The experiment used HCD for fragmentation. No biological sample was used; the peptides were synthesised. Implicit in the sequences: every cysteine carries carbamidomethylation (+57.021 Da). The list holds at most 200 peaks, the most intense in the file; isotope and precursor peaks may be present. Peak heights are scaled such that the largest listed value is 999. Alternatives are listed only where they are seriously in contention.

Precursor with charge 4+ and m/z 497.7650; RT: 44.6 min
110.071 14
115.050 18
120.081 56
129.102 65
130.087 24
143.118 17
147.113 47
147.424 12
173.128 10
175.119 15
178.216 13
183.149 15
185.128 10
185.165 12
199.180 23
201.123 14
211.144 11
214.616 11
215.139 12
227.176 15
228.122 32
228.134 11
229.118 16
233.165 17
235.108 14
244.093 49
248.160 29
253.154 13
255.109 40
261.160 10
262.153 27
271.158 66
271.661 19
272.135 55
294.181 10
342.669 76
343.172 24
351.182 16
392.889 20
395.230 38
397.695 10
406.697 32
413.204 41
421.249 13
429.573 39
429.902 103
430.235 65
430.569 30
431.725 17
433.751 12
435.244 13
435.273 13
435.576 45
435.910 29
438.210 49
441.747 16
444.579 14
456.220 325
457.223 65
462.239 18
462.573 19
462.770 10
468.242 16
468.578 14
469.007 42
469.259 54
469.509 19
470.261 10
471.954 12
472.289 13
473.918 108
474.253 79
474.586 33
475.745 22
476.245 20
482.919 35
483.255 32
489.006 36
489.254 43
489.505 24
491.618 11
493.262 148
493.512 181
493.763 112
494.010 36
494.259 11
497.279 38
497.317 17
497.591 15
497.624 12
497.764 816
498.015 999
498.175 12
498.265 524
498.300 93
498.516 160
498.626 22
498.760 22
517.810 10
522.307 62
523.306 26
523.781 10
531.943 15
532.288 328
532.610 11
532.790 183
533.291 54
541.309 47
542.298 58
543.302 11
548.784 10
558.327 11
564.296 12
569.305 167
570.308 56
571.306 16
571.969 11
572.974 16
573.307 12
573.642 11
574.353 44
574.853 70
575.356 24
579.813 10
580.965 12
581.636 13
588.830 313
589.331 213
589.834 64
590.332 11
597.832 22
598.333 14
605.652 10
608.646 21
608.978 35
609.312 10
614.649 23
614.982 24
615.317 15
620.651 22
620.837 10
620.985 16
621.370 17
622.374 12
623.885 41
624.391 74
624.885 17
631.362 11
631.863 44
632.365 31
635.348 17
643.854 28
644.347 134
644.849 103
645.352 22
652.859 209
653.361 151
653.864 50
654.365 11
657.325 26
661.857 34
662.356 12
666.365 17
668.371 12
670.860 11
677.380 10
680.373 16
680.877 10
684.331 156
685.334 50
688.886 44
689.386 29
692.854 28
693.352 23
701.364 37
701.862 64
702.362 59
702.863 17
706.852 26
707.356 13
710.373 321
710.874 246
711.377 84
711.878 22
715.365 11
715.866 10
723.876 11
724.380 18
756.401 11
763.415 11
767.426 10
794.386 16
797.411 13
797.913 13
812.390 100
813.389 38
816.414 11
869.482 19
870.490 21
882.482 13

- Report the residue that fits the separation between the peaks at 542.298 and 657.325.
  The gap amounts to 115.027; the matching residue is aspartate (D) at residue mass 115.027.

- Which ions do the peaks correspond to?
  110.071 = imm(H); 120.081 = imm(F); 129.102 = y1-H2O; 130.087 = y1-NH3; 147.113 = y1; 173.128 = internal SI-CO; 199.180 = internal IL-CO; 201.123 = internal SI; 227.176 = internal IL; 229.118 = internal ID; 244.093 = internal DQ; 248.160 = y2; 255.109 = b2-NH3; 272.135 = b2; 342.669 = b6++; 343.172 = b6++ isotope; 392.889 = y9+++; 395.230 = y3; 397.695 = y6++; 406.697 = b7++; 413.204 = internal PSID; 435.576 = y10+++; 435.910 = y10+++ isotope; 438.210 = b4-H2O; 444.579 = b11+++; 456.220 = b4; 457.223 = b4 isotope; 469.007 = y15++++; 469.259 = y15++++ isotope; 469.509 = y15++++ 2nd isotope; 470.261 = internal IDQI; 473.918 = y11+++; 474.253 = y11+++ isotope; 474.586 = y11+++ 2nd isotope; 475.745 = y7++; 476.245 = y7++ isotope; 482.919 = b12+++; 483.255 = b12+++ isotope; 493.262 = prec-H2O++++; 493.512 = prec-NH3++++; 493.763 = prec-NH3++++ isotope; 494.010 = prec-NH3++++ 2nd isotope; 494.259 = prec-NH3++++ 3rd isotope; 497.764 = prec++++; 498.015 = prec++++ isotope; 498.265 = prec++++ 2nd isotope; 498.516 = prec++++ 3rd isotope; 531.943 = b13+++; 532.288 = y8++; 532.790 = y8++ isotope; 533.291 = y8++ 2nd isotope; 541.309 = a5; 542.298 = y4; 543.302 = y4 isotope; 569.305 = b5; 570.308 = b5 isotope; 571.306 = b5 2nd isotope; 572.974 = y14+++; 573.307 = y14+++ isotope; 573.642 = y14+++ 2nd isotope; 580.965 = b14+++; 588.830 = y9++; 589.331 = y9++ isotope; 589.834 = y9++ 2nd isotope; 590.332 = y9++ 3rd isotope; 597.832 = b10++; 598.333 = b10++ isotope; 614.649 = b15+++; 614.982 = b15+++ isotope; 615.317 = b15+++ 2nd isotope; 643.854 = y10-H2O++; 644.347 = y10-NH3++; 644.849 = y10-NH3++ isotope; 645.352 = y10-NH3++ 2nd isotope; 652.859 = y10++; 653.361 = y10++ isotope; 653.864 = y10++ 2nd isotope; 654.365 = y10++ 3rd isotope; 657.325 = y5; 666.365 = b11++; 684.331 = b6; 685.334 = b6 isotope; 701.364 = y11-H2O++; 701.862 = y11-NH3++; 702.362 = y11-NH3++ isotope; 702.863 = y11-NH3++ 2nd isotope; 710.373 = y11++; 710.874 = y11++ isotope; 711.377 = y11++ 2nd isotope; 711.878 = y11++ 3rd isotope; 715.365 = b12-NH3++; 715.866 = b12-NH3++ isotope; 723.876 = b12++; 724.380 = b12++ isotope; 794.386 = y6; 797.411 = b13++; 797.913 = b13++ isotope; 812.390 = b7; 813.389 = b7 isotope

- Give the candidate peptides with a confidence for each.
  DRPSIDQILRHDFFTK
Confidence: 0.99